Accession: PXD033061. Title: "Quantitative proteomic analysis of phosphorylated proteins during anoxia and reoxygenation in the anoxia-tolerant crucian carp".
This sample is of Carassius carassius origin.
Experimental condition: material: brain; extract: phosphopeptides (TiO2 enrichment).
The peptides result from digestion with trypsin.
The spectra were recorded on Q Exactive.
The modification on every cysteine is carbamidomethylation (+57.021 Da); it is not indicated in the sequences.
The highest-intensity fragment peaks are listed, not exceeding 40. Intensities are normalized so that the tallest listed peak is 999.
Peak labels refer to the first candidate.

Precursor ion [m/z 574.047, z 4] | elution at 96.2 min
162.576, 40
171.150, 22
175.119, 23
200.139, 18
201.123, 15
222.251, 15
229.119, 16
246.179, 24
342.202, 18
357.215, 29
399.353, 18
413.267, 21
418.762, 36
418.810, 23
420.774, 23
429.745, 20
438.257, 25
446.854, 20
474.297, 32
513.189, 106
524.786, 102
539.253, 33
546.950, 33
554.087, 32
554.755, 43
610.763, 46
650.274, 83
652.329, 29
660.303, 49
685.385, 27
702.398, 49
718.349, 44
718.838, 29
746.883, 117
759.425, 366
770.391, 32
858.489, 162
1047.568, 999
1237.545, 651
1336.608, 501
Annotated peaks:
- 201.123: internal EV-28
- 229.119: internal EV
- 246.179: y2
- 342.202: internal LVE
- 357.215: y3-18
- 429.745: y8(2+)
- 474.297: y4
- 554.755: b10(2+)
- 610.763: b11-17(2+)
- 660.303: b12-17(2+)
- 685.385: y6-17
- 702.398: y6
- 718.349: b13(2+)
- 759.425: y7
- 858.489: y8
- 1237.545: b11
- 1336.608: b12
Call: DGEKNHINAEEVVVGDLVEVK, probability 90%
Calculated mass: 2292.1598 Da
Intensity explained: 53%
Backbone bonds with an ion: 8 of 20
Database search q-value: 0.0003